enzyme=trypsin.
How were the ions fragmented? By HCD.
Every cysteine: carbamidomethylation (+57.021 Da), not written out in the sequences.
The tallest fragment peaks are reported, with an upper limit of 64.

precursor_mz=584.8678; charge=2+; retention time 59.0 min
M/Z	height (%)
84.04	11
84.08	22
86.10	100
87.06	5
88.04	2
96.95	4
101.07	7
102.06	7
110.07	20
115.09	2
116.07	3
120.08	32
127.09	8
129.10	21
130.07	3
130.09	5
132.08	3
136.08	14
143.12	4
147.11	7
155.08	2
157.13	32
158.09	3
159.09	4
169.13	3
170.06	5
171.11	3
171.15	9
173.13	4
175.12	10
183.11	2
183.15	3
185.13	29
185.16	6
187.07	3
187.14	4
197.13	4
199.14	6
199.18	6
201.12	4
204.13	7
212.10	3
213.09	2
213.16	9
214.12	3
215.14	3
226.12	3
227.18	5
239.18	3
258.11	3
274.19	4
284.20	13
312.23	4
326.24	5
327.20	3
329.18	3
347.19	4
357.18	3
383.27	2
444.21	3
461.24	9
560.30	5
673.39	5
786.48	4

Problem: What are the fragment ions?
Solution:
* 147.11 = y1 +K
* 204.13 = y2 +G
* 347.19 = y3 +E[Methyl]
* 461.24 = y4 +N
* 560.30 = y5 +V
* 673.39 = y6 +L
* 786.48 = y7 +L
* 185.13 = b2 +AI
* 284.20 = b3 +V
* 383.27 = b4 +V
* 129.10 = y1-H2O
* 130.09 = y1-NH3
* 329.18 = y3-H2O
* 444.21 = y4-NH3
* 157.13 = a2
* 171.15 = internal VV-CO
* 185.16 = internal IV-CO
* 199.14 = internal VV
* 199.18 = internal LL-CO
* 213.16 = internal IV
* 214.12 = internal VN
* 227.18 = internal LL
* 258.11 = internal NE[Methyl]
* 312.23 = internal IVV
* 326.24 = internal VLL
* 327.20 = internal LVN
* 357.18 = internal VNE[Methyl]
* 84.08 = K-NH3 immonium
* 86.10 = L/I immonium
* 87.06 = N immonium

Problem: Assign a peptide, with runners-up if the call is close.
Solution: AIVVLLVNE[Methyl]GK [strong, 90%]

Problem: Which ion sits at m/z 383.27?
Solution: At m/z 383.27 the ion is b4, which denotes the first 4 residues (AIVV), charge 1+.